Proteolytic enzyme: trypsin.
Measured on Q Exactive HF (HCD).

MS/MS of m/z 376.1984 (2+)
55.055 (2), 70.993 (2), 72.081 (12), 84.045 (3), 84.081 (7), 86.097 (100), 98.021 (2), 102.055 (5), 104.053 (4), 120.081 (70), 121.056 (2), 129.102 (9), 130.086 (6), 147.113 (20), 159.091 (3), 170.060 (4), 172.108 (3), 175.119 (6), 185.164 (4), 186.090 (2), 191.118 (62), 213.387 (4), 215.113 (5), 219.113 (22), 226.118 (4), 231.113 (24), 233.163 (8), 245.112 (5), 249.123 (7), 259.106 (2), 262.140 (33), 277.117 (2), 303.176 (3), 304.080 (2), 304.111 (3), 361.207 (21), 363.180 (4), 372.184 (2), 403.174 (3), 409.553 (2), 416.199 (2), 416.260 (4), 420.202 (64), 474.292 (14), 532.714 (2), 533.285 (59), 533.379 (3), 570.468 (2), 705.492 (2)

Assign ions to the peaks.
86.097 -> imm. L/I, 120.081 -> imm. F, 420.202 -> y4, 191.118 -> a2, 533.285 -> y5, 219.113 -> b2, 175.119 -> y1, 215.113 -> y2-NH3, 104.053 -> imm. M, 363.180 -> y3, 403.174 -> y4-NH3

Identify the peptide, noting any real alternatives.
AFIGMGR
Reliability: 95%

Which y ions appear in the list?
y1, y3, y4 and y5.